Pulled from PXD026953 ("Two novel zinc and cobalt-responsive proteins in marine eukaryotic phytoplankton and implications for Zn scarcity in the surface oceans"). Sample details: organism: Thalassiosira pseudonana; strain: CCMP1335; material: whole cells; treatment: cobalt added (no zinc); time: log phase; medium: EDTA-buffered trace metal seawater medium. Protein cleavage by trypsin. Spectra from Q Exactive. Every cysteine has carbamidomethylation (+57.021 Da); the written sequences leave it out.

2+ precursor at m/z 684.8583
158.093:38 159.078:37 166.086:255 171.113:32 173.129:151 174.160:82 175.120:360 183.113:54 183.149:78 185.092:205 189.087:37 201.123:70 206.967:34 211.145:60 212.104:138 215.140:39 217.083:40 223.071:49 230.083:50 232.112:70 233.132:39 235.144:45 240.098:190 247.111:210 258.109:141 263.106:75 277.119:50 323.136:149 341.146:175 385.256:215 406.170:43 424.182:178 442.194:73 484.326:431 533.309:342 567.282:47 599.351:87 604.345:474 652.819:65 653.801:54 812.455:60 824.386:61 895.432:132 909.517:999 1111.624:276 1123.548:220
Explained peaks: {"175.120": "y1 +R", "385.256": "y3 +PL", "484.326": "y4 +V", "599.351": "y5 +D", "812.455": "y7 +NV", "909.517": "y8 +P", "1111.624": "y10 +TT", "258.109": "b2 +EQ", "158.093": "y1-NH3", "240.098": "b2-H2O", "341.146": "b3-H2O", "442.194": "b4-H2O", "183.149": "int PL-CO", "211.145": "int PL", "212.104": "int PN"}
Best hit: EQTTPNVDVPLR
Certainty: very strong
Alternatives: none
PTMs: none
Calculated mass: 1367.7045 Da
Precursor error: -1.8 ppm
Intensity explained: 50%
Bonds covered: 7 of 11
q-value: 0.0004
Protein match: J domain-containing protein (THAPSDRAFT_268157, B8BTB9)
Position in protein: 133-144
Residues whose order the peaks leave open: E1-Q2, N6-V7, P10-L11